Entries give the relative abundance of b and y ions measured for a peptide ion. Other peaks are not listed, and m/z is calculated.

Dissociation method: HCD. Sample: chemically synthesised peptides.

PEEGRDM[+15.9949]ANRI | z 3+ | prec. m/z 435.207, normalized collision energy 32
1. 227.103 = 213 b2+
2. 288.203 = 21 y2+
3. 342.651 = 42 b6++
4. 402.246 = 64 y3+
5. 473.283 = 170 y4+
6. 474.738 = 213 y8++
7. 539.259 = 617 y9++
8. 603.780 = 999 y10++
9. 620.318 = 64 y5+
10. 735.345 = 21 y6+

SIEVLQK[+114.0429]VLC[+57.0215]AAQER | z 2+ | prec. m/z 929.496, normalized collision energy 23
1. 175.119 = 340 y1+
2. 304.162 = 260 y2+
3. 429.234 = 460 b4+
4. 432.220 = 330 y3+
5. 503.257 = 539 y4+
6. 542.318 = 230 b5+
7. 574.294 = 559 y5+
8. 670.377 = 250 b6+
9. 734.325 = 999 y6+
10. 764.917 = 420 y12++
11. 829.438 = 430 y13++
12. 847.409 = 989 y7+
13. 912.515 = 849 b7+
14. 946.477 = 979 y8+
15. 1011.583 = 290 b8+
16. 1124.667 = 859 b9+
17. 1188.615 = 539 y9+
18. 1284.698 = 340 b10+
19. 1316.674 = 649 y10+
20. 1429.758 = 390 y11+
21. 1554.831 = 280 b13+

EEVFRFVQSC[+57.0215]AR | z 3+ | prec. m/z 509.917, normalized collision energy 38
1. 175.119 = 360 y1+
2. 246.156 = 130 y2+
3. 247.113 = 10 y4++
4. 259.092 = 140 b2+
5. 406.187 = 150 y3+
6. 434.211 = 60 y7++
7. 493.219 = 799 y4+
8. 512.261 = 290 y8++
9. 585.795 = 909 y9++
10. 621.277 = 719 y5+
11. 635.330 = 999 y10++
12. 661.330 = 60 b5+
13. 699.851 = 140 y11++
14. 720.346 = 190 y6+
15. 808.399 = 10 b6+
16. 867.414 = 290 y7+
17. 907.467 = 20 b7+

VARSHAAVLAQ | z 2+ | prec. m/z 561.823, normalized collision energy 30
1. 147.076 = 360 y1+
2. 218.114 = 310 y2+
3. 311.675 = 70 b6++
4. 331.198 = 80 y3+
5. 347.193 = 509 b7++
6. 396.727 = 999 b8++
7. 430.266 = 20 y4+
8. 453.269 = 460 b9++
9. 488.788 = 220 b10++
10. 551.305 = 30 b5+
11. 622.342 = 40 b6+
12. 693.379 = 110 b7+
13. 792.448 = 240 b8+
14. 905.532 = 190 b9+
15. 976.569 = 150 b10+

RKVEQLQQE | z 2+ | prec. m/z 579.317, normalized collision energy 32
1. 148.060 = 130 y1+
2. 276.119 = 260 y2+
3. 285.203 = 50 b2+
4. 321.190 = 60 b5++
5. 377.732 = 110 b6++
6. 384.272 = 110 b3+
7. 404.178 = 60 y3+
8. 441.761 = 250 b7++
9. 505.791 = 190 b8++
10. 513.314 = 180 b4+
11. 641.373 = 410 b5+
12. 754.457 = 549 b6+
13. 882.516 = 999 b7+
14. 1010.574 = 40 b8+

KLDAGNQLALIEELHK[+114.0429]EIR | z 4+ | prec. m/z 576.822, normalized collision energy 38
1. 175.119 = 430 y1+
2. 242.186 = 70 b2+
3. 288.203 = 280 y2+
4. 300.161 = 260 b6++
5. 357.213 = 140 b3+
6. 364.190 = 110 b7++
7. 398.725 = 330 y5++
8. 417.246 = 260 y3+
9. 428.250 = 260 b4+
10. 455.267 = 170 y6++
11. 485.272 = 380 b5+
12. 519.788 = 200 y7++
13. 584.309 = 490 y8++
14. 599.315 = 410 b6+
15. 640.852 = 699 y9++
16. 659.383 = 699 y4+
17. 697.394 = 420 y10++
18. 698.378 = 100 b13++
19. 727.373 = 929 b7+
20. 732.912 = 579 y11++
21. 796.442 = 999 y5+
22. 840.457 = 150 b8+
23. 909.526 = 529 y6+
24. 911.495 = 260 b9+
25. 1038.569 = 470 y7+
26. 1167.612 = 589 y8+
27. 1280.696 = 180 y9+

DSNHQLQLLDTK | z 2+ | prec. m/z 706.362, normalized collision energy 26
1. 147.113 = 150 y1+
2. 203.066 = 20 b2+
3. 248.160 = 999 y2+
4. 363.187 = 340 y3+
5. 412.188 = 30 b7++
6. 454.168 = 200 b4+
7. 468.730 = 60 b8++
8. 476.271 = 170 y4+
9. 525.272 = 20 b9++
10. 548.311 = 400 y9++
11. 582.227 = 300 b5+
12. 582.786 = 30 b10++
13. 589.356 = 160 y5+
14. 605.333 = 210 y10++
15. 633.310 = 60 b11++
16. 648.849 = 350 y11++
17. 695.311 = 240 b6+
18. 717.414 = 160 y6+
19. 823.369 = 220 b7+
20. 830.498 = 290 y7+
21. 936.453 = 230 b8+
22. 958.557 = 240 y8+
23. 1049.537 = 190 b9+
24. 1095.616 = 70 y9+
25. 1164.564 = 529 b10+
26. 1265.612 = 60 b11+

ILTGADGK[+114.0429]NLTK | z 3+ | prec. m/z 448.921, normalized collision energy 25
1. 147.113 = 100 y1+
2. 227.175 = 270 b2+
3. 248.160 = 140 y2+
4. 328.223 = 30 b3+
5. 359.216 = 20 y5++
6. 361.245 = 40 y3+
7. 387.727 = 40 y6++
8. 445.241 = 50 y7++
9. 475.287 = 110 y4+
10. 480.759 = 140 y8++
11. 509.270 = 230 y9++
12. 559.794 = 999 y10++
13. 616.336 = 300 y11++
14. 717.425 = 40 y5+
15. 774.447 = 170 y6+
16. 889.474 = 210 y7+
17. 960.511 = 90 y8+
18. 984.511 = 10 b9+
19. 1017.532 = 140 y9+
20. 1118.580 = 20 y10+

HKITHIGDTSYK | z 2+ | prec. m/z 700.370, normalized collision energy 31
1. 147.113 = 180 y1+
2. 266.161 = 669 b2+
3. 310.176 = 180 y2+
4. 379.245 = 260 b3+
5. 397.208 = 90 y3+
6. 451.746 = 30 b8++
7. 480.293 = 90 b4+
8. 498.256 = 360 y4+
9. 502.270 = 30 b9++
10. 511.251 = 40 y9++
11. 545.786 = 100 b10++
12. 567.793 = 20 y10++
13. 617.352 = 100 b5+
14. 627.317 = 120 b11++
15. 631.841 = 370 y11++
16. 670.304 = 410 y6+
17. 730.436 = 140 b6+
18. 783.388 = 220 y7+
19. 902.484 = 220 b8+
20. 920.447 = 280 y8+
21. 1021.495 = 500 y9+
22. 1090.564 = 70 b10+
23. 1134.579 = 999 y10+
24. 1253.627 = 50 b11+
25. 1262.674 = 170 y11+

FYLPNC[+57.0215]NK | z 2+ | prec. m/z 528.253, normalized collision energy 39
1. 147.113 = 170 y1+
2. 261.156 = 160 y2+
3. 311.139 = 490 b2+
4. 316.645 = 160 y5++
5. 421.186 = 480 y3+
6. 535.229 = 320 y4+
7. 632.282 = 999 y5+
8. 745.366 = 210 y6+

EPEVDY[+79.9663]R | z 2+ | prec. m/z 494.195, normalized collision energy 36
1. 175.119 = 160 y1+
2. 227.103 = 40 b2+
3. 418.149 = 999 y2+
4. 429.673 = 40 y6++
5. 533.176 = 749 y3+
6. 632.244 = 310 y4+
7. 761.287 = 180 y5+

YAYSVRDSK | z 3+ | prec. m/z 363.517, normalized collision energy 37
1. 147.113 = 375 y1+
2. 234.145 = 312 y2+
3. 235.108 = 125 b2+
4. 505.273 = 125 y4+
5. 604.341 = 187 y5+
6. 691.373 = 999 y6+